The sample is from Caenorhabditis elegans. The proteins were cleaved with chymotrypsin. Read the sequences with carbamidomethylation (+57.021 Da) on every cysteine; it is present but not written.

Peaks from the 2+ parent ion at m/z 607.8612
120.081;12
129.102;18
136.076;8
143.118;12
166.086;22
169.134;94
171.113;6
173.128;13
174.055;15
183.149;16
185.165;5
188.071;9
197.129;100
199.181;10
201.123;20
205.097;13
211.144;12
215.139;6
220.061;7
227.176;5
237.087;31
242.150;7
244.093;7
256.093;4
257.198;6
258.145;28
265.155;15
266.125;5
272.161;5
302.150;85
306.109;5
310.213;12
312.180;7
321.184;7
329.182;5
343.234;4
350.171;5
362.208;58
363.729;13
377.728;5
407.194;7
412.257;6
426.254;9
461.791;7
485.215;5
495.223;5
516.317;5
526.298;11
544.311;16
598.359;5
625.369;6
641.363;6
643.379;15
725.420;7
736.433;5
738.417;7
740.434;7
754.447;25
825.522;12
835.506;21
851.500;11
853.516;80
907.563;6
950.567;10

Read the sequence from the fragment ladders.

Precursor at m/z 607.8612 and 2+, hence neutral mass 1213.708 Da.

y series, C-terminal residue first, counted from water plus a proton (19.018):
y1 166.086: +147.068 = F
y2 265.155: +99.069 = V
y3 362.208: +97.053 = P
Step from the last y ion to MH+: 852.51 = a gap, left open

b ladder, read from the N-terminal end, beginning with a proton (1.007):
b2 257.198: +256.191 = tentatively K + K
b(n) 544.311: +287.113 = a gap that fits T + W (order open)
b(n) 641.363: +97.052 = P
b(n) 754.447: +113.084 = L/I
b(n) 853.516: +99.069 = V
b(n) 950.567: +97.051 = P
Delta (MH+ - H2O - last b): 246.14 = a gap that fits F + V (order open)

These steps get as far as <256.191><287.113>PLVPVF, leaving the gaps open. L stands for leucine or isoleucine, which have the same mass.

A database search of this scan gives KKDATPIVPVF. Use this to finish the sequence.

The gap of 256.191 is KK, calculated 256.190.
The gap of 287.113 is DAT, calculated 287.112.
Its calculated mass is 1213.707 Da, and the precursor gives 1213.708.

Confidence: secure
Ions assigned: Imm-F at 120.081, y(1) at 166.086, b(2) at 257.198, y(2) at 265.155, int(PIV) at 310.213, b(6)-H2O^2 at 312.180, b(6)^2 at 321.184, y(3) at 362.208, b(7)^2 at 377.728, b(10)-H2O^2 at 516.317, b(5)-H2O at 526.298, b(5) at 544.311, b(6) at 641.363, b(7)-H2O at 736.433, b(7) at 754.447, a(8) at 825.522, b(8)-H2O at 835.506, b(8) at 853.516, b(9) at 950.567